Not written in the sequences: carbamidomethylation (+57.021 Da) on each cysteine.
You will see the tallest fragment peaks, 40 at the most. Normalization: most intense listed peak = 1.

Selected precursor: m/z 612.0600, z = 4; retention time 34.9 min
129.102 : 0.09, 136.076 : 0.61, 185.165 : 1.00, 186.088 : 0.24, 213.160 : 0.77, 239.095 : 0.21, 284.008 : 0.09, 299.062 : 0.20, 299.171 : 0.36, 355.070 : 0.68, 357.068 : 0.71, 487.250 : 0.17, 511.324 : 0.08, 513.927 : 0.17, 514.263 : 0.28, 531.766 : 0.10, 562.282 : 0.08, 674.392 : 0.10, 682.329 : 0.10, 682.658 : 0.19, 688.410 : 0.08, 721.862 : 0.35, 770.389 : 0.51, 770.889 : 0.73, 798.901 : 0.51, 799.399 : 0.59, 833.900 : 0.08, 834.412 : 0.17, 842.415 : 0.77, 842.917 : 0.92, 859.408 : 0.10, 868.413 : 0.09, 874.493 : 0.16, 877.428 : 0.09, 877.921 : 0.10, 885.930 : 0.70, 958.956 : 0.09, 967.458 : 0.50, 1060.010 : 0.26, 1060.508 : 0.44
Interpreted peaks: 136.076 is Imm-Y; 185.165 is a2; 213.160 is b2; 514.263 is y12 3+; 562.282 is y14 3+; 674.392 is b6; 770.889 is y12 2+; 799.399 is y13 2+; 842.917 is y14 2+; 877.428 is y15-H2O 2+; 877.921 is y15-NH3 2+; 958.956 is y16-H2O 2+; 1060.508 is y18 2+
What it could be: {"IVIGQYSSGPSETNHWRRMLN": "90%"}
Modified residues: none | Chemical formula: C106H165N33O32S | Bonds covered: 6 of 20 | Organism: Homo sapiens | Observed mass: 2444.211 Da

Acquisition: The sample derives from Homo sapiens. The data were collected using HCD fragmentation.